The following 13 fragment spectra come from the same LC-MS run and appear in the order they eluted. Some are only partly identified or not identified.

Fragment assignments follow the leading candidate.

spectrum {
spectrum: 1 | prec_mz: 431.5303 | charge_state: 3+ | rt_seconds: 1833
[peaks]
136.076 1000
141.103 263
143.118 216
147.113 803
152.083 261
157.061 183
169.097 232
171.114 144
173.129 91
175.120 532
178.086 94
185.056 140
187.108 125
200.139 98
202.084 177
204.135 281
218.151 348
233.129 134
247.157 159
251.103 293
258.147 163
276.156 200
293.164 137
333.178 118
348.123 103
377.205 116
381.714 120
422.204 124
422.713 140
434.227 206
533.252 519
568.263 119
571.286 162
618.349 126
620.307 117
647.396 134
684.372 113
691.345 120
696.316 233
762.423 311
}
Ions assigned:
| m/z | ion |
|---|---|
| 136.076 | Y immonium |
| 147.113 | y1 |
| 185.056 | b2-NH3 |
| 202.084 | b2 |
| 258.147 | y2-H2O |
| 276.156 | y2 |
| 377.205 | y3 |
| 571.286 | y4 |
| 684.372 | y5 |
Candidate: SNDYELH[+57.0215]TEK - 0.50; SNDYELHTEK[+57.0215] - 0.20

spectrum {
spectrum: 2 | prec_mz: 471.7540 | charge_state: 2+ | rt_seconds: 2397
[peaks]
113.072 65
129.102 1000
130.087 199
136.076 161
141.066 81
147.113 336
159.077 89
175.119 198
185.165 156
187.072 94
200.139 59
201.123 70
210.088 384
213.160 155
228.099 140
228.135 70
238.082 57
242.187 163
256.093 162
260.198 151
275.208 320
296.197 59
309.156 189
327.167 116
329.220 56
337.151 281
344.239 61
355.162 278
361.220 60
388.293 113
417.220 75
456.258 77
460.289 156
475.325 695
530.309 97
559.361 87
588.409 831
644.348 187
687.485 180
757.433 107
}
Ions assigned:
| m/z | ion |
|---|---|
| 113.072 | a1 |
| 141.066 | b1 |
| 175.119 | y1 |
| 228.099 | a2 |
| 238.082 | b2-H2O |
| 256.093 | b2 |
| 361.220 | y3 |
| 460.289 | y4 |
| 559.361 | y5 |
Candidate: [+26.0157]-NDQVVVSR - 0.35

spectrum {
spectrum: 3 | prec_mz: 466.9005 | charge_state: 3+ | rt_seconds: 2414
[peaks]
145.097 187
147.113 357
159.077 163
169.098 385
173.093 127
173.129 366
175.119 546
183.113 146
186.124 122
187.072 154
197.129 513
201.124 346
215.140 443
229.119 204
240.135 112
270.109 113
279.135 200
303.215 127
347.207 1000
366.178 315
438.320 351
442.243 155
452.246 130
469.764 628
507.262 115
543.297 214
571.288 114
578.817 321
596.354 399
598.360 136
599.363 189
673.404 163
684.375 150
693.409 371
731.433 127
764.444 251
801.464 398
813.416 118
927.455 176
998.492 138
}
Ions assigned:
| m/z | ion |
|---|---|
| 147.113 | y1 |
| 201.124 | a2 |
| 229.119 | b2 |
| 442.243 | y3 |
| 571.288 | y4 |
| 684.375 | y5 |
| 813.416 | y6 |
| 927.455 | y7 |
| 998.492 | y8 |
Candidate: IDATANELEH[+57.0215]TK - 0.65; IDATANELEHTK[+57.0215] - 0.10

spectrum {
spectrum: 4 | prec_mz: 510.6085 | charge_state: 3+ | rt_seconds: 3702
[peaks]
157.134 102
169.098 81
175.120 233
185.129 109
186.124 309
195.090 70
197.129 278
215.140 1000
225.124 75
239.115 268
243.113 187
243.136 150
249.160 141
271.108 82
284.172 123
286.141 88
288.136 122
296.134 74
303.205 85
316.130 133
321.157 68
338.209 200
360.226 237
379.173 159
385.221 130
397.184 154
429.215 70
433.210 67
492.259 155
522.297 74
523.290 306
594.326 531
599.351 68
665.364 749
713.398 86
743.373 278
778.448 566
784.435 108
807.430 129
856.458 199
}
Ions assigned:
| m/z | ion |
|---|---|
| 284.172 | y2 |
| 316.130 | b2-NH3 |
| 385.221 | y3 |
| 429.215 | b3-NH3 |
| 599.351 | y5 |
| 713.398 | y6 |
| 784.435 | y7 |
Candidate: [+57.0215]-QFIQTAANTITHK - 0.30

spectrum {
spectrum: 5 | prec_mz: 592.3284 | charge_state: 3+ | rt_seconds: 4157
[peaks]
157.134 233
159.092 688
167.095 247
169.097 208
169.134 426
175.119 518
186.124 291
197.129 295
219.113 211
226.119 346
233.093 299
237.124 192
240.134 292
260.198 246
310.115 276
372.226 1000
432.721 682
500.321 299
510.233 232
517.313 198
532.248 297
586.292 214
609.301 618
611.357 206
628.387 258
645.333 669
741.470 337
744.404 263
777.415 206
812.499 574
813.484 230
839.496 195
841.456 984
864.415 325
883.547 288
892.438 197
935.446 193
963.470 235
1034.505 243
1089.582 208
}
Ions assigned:
| m/z | ion |
|---|---|
| 159.092 | W immonium |
| 169.097 | b2-H2O |
| 372.226 | y3 |
| 500.321 | y4 |
| 510.233 | internal SIH[+57.0215]D |
| 609.301 | b5 |
| 611.357 | y5-NH3 |
| 628.387 | y5 |
| 741.470 | y6 |
| 812.499 | y7 |
| 883.547 | y8 |
| 892.438 | b7 |
| 963.470 | b8 |
| 1034.505 | b9 |
Candidate: VSIH[+57.0215]DPWAALQKPQK - 0.50; [+57.0215]-VSIHDPWAALQKPQK - 0.15; VSIHD[+57.0215]PWAALQKPQK - 0.05

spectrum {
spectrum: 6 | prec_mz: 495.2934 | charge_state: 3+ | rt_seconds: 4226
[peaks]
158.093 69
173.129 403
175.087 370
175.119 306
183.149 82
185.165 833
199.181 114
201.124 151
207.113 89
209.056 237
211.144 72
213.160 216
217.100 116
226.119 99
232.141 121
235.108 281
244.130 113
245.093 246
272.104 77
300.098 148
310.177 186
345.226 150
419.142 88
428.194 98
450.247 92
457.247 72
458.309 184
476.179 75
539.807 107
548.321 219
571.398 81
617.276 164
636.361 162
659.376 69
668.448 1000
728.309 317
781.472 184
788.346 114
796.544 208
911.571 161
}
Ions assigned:
| m/z | ion |
|---|---|
| 158.093 | y1-NH3 |
| 173.129 | internal VT-CO |
| 175.119 | y1 |
| 183.149 | internal PI-CO |
| 185.165 | a2 |
| 201.124 | internal VT |
| 211.144 | internal PI |
| 213.160 | b2 |
| 232.141 | y2 |
| 244.130 | internal DK |
| 345.226 | y3 |
| 457.247 | b8^2+ |
| 458.309 | y4 |
| 476.179 | internal TGW[+15.9949]D |
| 548.321 | y9-H2O^2+ |
| 571.398 | y5 |
| 636.361 | y11^2+ |
| 668.448 | y6 |
| 796.544 | y7 |
| 911.571 | y8 |
Candidate: LVTGW[+15.9949]DKPIIIGR - 0.70

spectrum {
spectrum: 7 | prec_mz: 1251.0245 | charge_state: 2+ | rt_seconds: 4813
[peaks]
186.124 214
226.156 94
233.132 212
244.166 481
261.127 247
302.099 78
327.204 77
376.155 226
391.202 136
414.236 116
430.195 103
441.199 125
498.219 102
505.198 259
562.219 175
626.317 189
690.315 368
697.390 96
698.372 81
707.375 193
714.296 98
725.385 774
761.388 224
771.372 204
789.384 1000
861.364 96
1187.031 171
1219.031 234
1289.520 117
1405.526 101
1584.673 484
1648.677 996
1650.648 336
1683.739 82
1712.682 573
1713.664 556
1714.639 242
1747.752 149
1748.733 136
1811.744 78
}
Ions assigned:
| m/z | ion |
|---|---|
| 226.156 | y2-H2O |
| 233.132 | a2 |
| 244.166 | y2 |
| 261.127 | b2 |
| 302.099 | internal DEG |
| 376.155 | b3 |
| 414.236 | internal EGKV |
| 430.195 | internal DEGK |
| 441.199 | b4-CH4SO |
| 498.219 | b5-CH4SO |
| 505.198 | b4 |
| 562.219 | b5 |
| 626.317 | b6-CH4SO |
| 690.315 | b6 |
| 725.385 | b7-CH4SO |
| 761.388 | a7 |
| 771.372 | b7-H2O |
| 789.384 | b7 |
| 1219.031 | precursor-CH4SO^2+ |
| 1712.682 | y13 |
| 1811.744 | y14 |
Candidate: M[+15.9949]LDEGKVPFDMSEEFC[+57.0215]YM[+31.9898]PK - 0.25; M[+15.9949]LDEGKVPFDM[+31.9898]SEEFC[+57.0215]YMPK - 0.15

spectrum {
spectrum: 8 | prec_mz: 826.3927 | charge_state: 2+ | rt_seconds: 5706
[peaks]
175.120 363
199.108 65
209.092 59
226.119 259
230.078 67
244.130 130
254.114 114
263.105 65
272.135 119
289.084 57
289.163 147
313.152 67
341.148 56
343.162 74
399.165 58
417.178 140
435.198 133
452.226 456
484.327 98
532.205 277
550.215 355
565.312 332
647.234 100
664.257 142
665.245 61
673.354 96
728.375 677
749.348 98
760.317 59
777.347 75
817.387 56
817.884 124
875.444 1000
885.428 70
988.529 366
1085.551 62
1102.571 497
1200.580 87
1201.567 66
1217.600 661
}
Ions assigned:
| m/z | ion |
|---|---|
| 175.120 | y1 |
| 230.078 | internal DN |
| 244.130 | internal DK |
| 272.135 | y2-NH3 |
| 289.084 | b2-H2O |
| 289.163 | y2 |
| 343.162 | internal DNL |
| 417.178 | b3-H2O |
| 435.198 | y3-NH3 |
| 452.226 | y3 |
| 532.205 | b4-H2O |
| 550.215 | b4 |
| 565.312 | y4 |
| 647.234 | b5-NH3 |
| 664.257 | b5 |
| 673.354 | y10^2+ |
| 728.375 | y5 |
| 749.348 | a6 |
| 760.317 | b6-NH3 |
| 777.347 | b6 |
| 817.387 | precursor-H2O^2+ |
| 817.884 | precursor-NH3^2+ |
| 875.444 | y6 |
| 988.529 | y7 |
| 1085.551 | y8-NH3 |
| 1102.571 | y8 |
| 1217.600 | y9 |
Candidate: [+27.9949]-YDKDNLFYIYNR - 0.90

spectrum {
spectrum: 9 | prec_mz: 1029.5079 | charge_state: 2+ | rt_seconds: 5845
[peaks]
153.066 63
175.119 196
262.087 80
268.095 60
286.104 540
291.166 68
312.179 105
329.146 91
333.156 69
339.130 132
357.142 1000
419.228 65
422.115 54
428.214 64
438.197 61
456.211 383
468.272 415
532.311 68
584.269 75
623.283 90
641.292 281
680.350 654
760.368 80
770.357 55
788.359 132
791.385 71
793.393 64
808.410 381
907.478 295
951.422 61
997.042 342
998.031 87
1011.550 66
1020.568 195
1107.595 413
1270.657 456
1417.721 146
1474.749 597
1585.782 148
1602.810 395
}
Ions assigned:
| m/z | ion |
|---|---|
| 153.066 | b2-H2O |
| 175.119 | y1 |
| 268.095 | b3-H2O |
| 286.104 | b3 |
| 312.179 | y2 |
| 329.146 | a4 |
| 333.156 | internal QGF |
| 339.130 | b4-H2O |
| 357.142 | b4 |
| 428.214 | a5 |
| 438.197 | b5-H2O |
| 456.211 | b5 |
| 468.272 | y4 |
| 584.269 | b6 |
| 623.283 | b7-H2O |
| 641.292 | b7 |
| 680.350 | y6 |
| 760.368 | a8 |
| 788.359 | b8 |
| 791.385 | y7-NH3 |
| 793.393 | y14-NH3^2+ |
| 808.410 | y7 |
| 907.478 | y8 |
| 951.422 | b9 |
| 1020.568 | y9 |
| 1107.595 | y10 |
| 1270.657 | y11 |
| 1417.721 | y12 |
| 1474.749 | y13 |
| 1585.782 | y14-NH3 |
| 1602.810 | y14 |
Candidate: [+42.0106]-AGDAVQGFYSLVQPDGVHR - 0.75

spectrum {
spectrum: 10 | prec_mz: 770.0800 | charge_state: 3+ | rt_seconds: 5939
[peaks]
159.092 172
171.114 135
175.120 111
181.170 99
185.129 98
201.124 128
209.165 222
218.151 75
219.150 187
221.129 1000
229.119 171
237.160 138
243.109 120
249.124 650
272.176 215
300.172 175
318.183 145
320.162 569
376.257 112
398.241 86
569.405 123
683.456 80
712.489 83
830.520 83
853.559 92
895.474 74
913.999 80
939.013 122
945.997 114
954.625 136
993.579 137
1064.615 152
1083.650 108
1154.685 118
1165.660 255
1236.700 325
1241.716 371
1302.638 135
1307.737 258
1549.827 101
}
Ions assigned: none made
Candidate: no peptide assigned

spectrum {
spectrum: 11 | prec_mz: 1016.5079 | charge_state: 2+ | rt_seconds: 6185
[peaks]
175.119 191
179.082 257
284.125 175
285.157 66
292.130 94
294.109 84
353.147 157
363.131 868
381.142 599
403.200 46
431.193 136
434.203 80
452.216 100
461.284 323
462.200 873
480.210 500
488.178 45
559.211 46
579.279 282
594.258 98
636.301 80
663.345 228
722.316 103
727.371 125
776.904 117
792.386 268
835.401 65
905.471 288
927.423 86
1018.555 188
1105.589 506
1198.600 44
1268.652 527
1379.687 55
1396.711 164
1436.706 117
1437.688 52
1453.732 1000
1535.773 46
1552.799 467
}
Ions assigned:
| m/z | ion |
|---|---|
| 175.119 | y1 |
| 285.157 | internal VGQ |
| 292.130 | internal QY |
| 294.109 | b3 |
| 353.147 | a4 |
| 363.131 | b4-H2O |
| 381.142 | b4 |
| 452.216 | a5 |
| 461.284 | y4 |
| 462.200 | b5-H2O |
| 480.210 | b5 |
| 579.279 | b6 |
| 636.301 | b7 |
| 663.345 | y6 |
| 727.371 | y13^2+ |
| 776.904 | y14^2+ |
| 792.386 | y7 |
| 905.471 | y8 |
| 927.423 | b9 |
| 1018.555 | y9 |
| 1105.589 | y10 |
| 1268.652 | y11 |
| 1379.687 | y12-NH3 |
| 1396.711 | y12 |
| 1436.706 | y13-NH3 |
| 1453.732 | y13 |
| 1535.773 | y14-NH3 |
| 1552.799 | y14 |
Candidate: VGDSVVGQYSLLESDGTKR and a sodium ion in place of a proton (+21.982 Da), position not fixed by the fragments - 0.90

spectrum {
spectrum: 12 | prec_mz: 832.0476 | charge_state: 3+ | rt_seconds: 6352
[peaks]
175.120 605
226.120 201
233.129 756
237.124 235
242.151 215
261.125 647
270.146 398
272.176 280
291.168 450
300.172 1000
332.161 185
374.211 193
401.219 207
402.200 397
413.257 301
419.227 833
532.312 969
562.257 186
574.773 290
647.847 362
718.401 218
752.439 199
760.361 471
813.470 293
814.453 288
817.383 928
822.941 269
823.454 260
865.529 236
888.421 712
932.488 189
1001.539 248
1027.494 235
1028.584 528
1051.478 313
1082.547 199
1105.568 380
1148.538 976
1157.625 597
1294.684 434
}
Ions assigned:
| m/z | ion |
|---|---|
| 175.120 | y1 |
| 226.120 | internal AGP |
| 332.161 | y6^2+ |
| 374.211 | internal IPY |
| 562.257 | y5 |
| 574.773 | y11^2+ |
| 760.361 | y7 |
| 817.383 | y8 |
| 888.421 | y9 |
| 1051.478 | y10 |
| 1148.538 | y11 |
Candidate: AADGDYLTFYDIPYAGPTSGENR via the M+1 peak - 0.90

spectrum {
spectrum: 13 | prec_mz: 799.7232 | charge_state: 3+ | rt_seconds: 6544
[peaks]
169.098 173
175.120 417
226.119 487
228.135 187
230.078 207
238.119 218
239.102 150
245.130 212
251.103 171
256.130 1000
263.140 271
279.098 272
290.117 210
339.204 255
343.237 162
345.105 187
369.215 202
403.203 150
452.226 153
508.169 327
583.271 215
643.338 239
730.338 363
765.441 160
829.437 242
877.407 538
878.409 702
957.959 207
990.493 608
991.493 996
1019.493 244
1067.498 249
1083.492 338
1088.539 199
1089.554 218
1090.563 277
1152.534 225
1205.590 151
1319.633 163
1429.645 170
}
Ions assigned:
| m/z | ion |
|---|---|
| 175.120 | y1 |
| 228.135 | a2 |
| 238.119 | b2-H2O |
| 239.102 | b2-NH3 |
| 256.130 | b2 |
| 339.204 | internal PQL |
| 369.215 | b3 |
| 643.338 | y5 |
| 765.441 | y7-CH4SO |
| 829.437 | y7 |
| 957.959 | y15^2+ |
| 1088.539 | y9-CH4SO |
| 1152.534 | y9 |
| 1429.645 | y11 |
Candidate: [+42.0106]-VNLNPQLFNYC[+57.0215]YSVALM[+15.9949]HR - 0.25

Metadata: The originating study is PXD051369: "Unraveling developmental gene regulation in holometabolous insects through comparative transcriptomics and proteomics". The sample was obtained from Bombyx mori. Digestion was done with trypsin. Note that the data were acquired on Orbitrap Exploris 480 with HCD fragmentation.